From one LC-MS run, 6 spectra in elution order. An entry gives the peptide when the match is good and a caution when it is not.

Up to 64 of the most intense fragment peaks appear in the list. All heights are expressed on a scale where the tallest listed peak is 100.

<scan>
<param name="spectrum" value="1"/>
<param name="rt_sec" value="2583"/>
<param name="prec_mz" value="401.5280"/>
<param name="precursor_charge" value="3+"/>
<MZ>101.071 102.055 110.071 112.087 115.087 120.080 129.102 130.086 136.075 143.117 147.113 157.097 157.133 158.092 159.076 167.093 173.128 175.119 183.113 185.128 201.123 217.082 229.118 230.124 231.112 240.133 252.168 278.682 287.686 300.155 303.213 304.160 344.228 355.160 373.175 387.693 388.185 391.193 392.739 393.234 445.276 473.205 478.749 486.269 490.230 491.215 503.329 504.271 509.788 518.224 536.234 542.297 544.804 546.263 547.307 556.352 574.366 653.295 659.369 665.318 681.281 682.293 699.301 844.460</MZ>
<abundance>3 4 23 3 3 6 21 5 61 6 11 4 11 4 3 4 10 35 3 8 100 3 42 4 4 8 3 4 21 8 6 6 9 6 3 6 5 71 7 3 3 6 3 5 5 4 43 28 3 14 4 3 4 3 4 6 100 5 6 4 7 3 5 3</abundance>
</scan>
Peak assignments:
175.119 → y1 +R
304.160 → y2 +E
391.193 → y3 +S
504.271 → y4 +L
373.175 → b3 +EKD
536.234 → b4 +Y
699.301 → b5 +Y
158.092 → y1-NH3
486.269 → y4-H2O
240.133 → b2-H2O
355.160 → b3-H2O
518.224 → b4-H2O
681.281 → b5-H2O
102.055 → a1
112.087 → imm. R-NH3
136.075 → imm. Y
Suggested sequence: EKDYYLSER
ID confidence: near certain
Other candidates: n/a

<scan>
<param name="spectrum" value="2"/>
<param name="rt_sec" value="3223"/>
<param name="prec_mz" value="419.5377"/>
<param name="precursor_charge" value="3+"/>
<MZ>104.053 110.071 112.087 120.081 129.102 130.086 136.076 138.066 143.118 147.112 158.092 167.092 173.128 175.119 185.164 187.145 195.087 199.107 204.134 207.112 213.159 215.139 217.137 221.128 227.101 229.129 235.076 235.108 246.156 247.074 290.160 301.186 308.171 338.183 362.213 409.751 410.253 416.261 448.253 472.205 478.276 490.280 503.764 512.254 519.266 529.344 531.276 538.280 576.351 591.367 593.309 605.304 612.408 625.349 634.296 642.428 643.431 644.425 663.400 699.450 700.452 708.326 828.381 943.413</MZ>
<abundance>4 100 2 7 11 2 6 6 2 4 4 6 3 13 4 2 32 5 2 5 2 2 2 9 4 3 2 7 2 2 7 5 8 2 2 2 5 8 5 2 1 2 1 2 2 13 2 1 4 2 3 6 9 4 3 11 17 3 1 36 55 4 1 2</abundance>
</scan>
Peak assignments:
175.119 → y1 +R
519.266 → y4 +GWT
634.296 → y5 +D
828.381 → y7 +GH
943.413 → y8 +D
472.205 → y8++
215.139 → b2 +LT
158.092 → y1-NH3
605.304 → b6-H2O
187.145 → a2
110.071 → imm. H
112.087 → imm. R-NH3
Suggested sequence: LTVDGHDGWTR
ID confidence: near certain
Other candidates: n/a
Probable co-eluting peptide: HGLLGLAR [z=2] - b2 195.087, y2 246.156, b3 308.171, y4 416.261, b5 478.276, y5 529.344, y6 642.428, y7 699.450

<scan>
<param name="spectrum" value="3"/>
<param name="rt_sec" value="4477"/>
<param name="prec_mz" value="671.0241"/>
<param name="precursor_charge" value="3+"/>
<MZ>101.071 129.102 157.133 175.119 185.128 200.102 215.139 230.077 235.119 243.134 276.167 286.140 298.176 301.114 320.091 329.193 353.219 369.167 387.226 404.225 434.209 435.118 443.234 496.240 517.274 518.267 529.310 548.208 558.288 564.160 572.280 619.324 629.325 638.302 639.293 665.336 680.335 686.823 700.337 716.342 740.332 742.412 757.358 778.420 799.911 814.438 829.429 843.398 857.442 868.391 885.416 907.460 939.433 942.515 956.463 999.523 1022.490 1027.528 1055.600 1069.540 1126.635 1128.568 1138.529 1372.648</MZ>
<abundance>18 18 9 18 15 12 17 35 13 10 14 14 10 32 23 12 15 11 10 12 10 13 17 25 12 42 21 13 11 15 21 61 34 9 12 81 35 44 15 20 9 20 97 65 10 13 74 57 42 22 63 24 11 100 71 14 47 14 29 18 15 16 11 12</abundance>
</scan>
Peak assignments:
175.119 → y1 +R
329.193 → y3 +GP
443.234 → y4 +N
572.280 → y5 +E
700.337 → y6 +Q
757.358 → y7 +G
885.416 → y8 +Q
956.463 → y9 +A
1069.540 → y10 +L
716.342 → b6
829.429 → b7 +L
942.515 → b8 +I
1055.600 → b9 +L
1126.635 → b10 +A
740.332 → y7-NH3
868.391 → y8-NH3
434.209 → y8-H2O++
939.433 → y9-NH3
157.133 → int. LA-CO
185.128 → int. LA
200.102 → int. AQ
215.139 → int. LT
243.134 → int. EL
301.114 → int. ENG
101.071 → imm. Q
Suggested sequence: KLTDEELILAQGQENGPR
ID confidence: very likely
Other candidates: n/a
Probable co-eluting peptide: DGM(+15.99)DELFNQTR [z=2] - y2 276.167, b3 320.091, y3 404.225, b4 435.118, y4 518.267, b5 564.160, y5 665.336, y6 778.420, y7 907.460, y8 1022.490

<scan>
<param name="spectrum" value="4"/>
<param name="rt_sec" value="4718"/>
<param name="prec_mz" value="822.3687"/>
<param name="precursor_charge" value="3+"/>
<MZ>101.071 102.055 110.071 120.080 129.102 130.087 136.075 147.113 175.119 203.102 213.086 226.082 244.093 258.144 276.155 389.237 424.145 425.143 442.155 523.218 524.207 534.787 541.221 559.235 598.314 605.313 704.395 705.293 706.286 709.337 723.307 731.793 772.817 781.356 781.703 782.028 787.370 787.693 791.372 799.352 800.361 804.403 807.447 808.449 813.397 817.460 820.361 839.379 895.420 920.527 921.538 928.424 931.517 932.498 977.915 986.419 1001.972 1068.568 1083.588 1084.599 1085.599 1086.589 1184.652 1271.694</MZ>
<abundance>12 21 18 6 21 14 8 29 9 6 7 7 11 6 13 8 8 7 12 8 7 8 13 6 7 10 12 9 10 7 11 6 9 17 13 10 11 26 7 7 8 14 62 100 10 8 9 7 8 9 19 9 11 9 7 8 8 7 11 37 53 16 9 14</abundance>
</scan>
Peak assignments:
147.113 → y1 +K
932.498 → y8
731.793 → b12++
129.102 → y1-H2O
130.087 → y1-NH3
101.071 → imm. Q
102.055 → imm. E
110.071 → imm. H
120.080 → imm. F
Suggested sequence: TLDRDHFM(+15.99)DADEAQSWGVIDK
ID confidence: toss-up
Other candidates: n/a
Probable co-eluting peptide: ENESVYIPLGEVHR [z=2] - y1 175.119, b2 244.093, b5 559.235, y7 807.447, y8 920.527, y9 1083.588

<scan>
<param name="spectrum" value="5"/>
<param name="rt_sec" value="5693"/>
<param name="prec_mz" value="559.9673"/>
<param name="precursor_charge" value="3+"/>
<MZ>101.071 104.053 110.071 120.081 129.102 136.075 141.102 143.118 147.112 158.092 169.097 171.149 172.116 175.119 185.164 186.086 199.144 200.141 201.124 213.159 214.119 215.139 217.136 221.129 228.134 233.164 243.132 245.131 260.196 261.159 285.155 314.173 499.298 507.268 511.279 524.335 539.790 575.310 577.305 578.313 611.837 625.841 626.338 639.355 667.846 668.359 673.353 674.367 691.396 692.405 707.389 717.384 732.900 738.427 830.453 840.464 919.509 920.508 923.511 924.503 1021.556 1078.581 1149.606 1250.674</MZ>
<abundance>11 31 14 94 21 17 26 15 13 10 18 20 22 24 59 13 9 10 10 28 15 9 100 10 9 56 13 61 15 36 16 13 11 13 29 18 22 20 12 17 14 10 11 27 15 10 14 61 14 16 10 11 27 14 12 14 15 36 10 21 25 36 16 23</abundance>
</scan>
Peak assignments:
175.119 → y1 +R
524.335 → y4 +HVI
639.355 → y5 +D
738.427 → y6 +V
924.503 → y7 +W
1021.556 → y8 +P
511.279 → y8++
1078.581 → y9 +G
539.790 → y9++
1149.606 → y10 +A
575.310 → y10++
667.846 → y12++ +NA
717.384 → y13++ +V
245.131 → b2 +ML
158.092 → y1-NH3
217.136 → a2
285.155 → int. VNA
104.053 → imm. M
110.071 → imm. H
Suggested sequence: MLVNAAGPWVDHVIR
ID confidence: near certain
Other candidates: n/a

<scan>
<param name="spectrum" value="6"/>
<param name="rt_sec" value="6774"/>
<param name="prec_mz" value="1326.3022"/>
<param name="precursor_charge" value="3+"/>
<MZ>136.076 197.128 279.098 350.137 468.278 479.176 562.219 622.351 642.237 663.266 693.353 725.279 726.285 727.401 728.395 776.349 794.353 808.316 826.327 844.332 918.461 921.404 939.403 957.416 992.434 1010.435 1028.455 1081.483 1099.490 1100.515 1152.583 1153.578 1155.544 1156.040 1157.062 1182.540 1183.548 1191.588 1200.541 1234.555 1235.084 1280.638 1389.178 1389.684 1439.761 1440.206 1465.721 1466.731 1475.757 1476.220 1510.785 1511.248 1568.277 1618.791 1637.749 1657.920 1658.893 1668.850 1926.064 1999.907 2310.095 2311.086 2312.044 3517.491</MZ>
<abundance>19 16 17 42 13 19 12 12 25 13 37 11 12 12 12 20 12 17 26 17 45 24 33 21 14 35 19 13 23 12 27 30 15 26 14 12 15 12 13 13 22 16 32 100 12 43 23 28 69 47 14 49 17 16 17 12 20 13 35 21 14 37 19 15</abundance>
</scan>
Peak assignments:
693.353 → y7
918.461 → y9 +PQ
1152.583 → y11 +PH
1280.638 → y13 +GA
1465.721 → y15 +AN
1637.749 → y17 +GD
2310.095 → y23
1155.544 → y23++
1389.178 → y28++
279.098 → b2 +YD
350.137 → b3 +A
642.237 → b5 +YE
844.332 → b7 +TT
957.416 → b8 +L
1028.455 → b9 +A
1099.490 → b10 +A
1200.541 → b11 +T
1466.731 → y30-NH3++
725.279 → b6-H2O
826.327 → b7-H2O
939.403 → b8-H2O
1010.435 → b9-H2O
1081.483 → b10-H2O
1182.540 → b11-H2O
197.128 → int. PV
468.278 → int. PVISA
479.176 → int. DAYE
136.076 → imm. Y
1153.578 → y11 iso1
1156.040 → y23++ iso1
1183.548 → b11-H2O iso1
1389.684 → y28++ iso1
2311.086 → y23 iso1
Suggested sequence: YDAYETTLAATPVISAPTITMEGDANGAPHPQPSAYAGK
ID confidence: very likely
Other candidates: n/a

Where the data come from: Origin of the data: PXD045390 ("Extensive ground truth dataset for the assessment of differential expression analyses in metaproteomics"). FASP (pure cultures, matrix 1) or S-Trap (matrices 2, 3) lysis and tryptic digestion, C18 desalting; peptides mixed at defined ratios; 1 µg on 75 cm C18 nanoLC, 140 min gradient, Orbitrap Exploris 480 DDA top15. For digestion, trypsin was used. Fragmentation: HCD; instrument: Orbitrap Exploris 480.